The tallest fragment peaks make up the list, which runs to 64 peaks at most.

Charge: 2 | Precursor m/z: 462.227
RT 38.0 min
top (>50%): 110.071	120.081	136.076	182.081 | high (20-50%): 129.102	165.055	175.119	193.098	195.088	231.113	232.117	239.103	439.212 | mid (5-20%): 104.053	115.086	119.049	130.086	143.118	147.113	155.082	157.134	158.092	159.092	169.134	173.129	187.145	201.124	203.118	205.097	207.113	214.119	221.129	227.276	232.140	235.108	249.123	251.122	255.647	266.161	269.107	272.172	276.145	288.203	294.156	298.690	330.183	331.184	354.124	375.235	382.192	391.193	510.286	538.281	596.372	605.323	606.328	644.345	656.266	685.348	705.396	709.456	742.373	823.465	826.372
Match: LMHGVFGY (0.95)
Modifications: none; Calculated mass: 922.4371 Da; Share of listed intensity explained: 51%; Bond coverage: 5 of 7; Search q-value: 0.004; Stretches of unproven order: L1-H3
Marked peaks: imm M = 104.053 | imm H = 110.071 | imm F = 120.081 | imm Y = 136.076 | y1 = 182.081 | int HG = 195.088 | int FG = 205.097 | y2 = 239.103 | int MH = 269.107 | int HGV = 294.156 | b3 = 382.192 | b4 = 439.212 | a5 = 510.286 | b5 = 538.281 | b6 = 685.348 | b7 = 742.373

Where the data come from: Proteolysis: trypsin. Frag. method: HCD.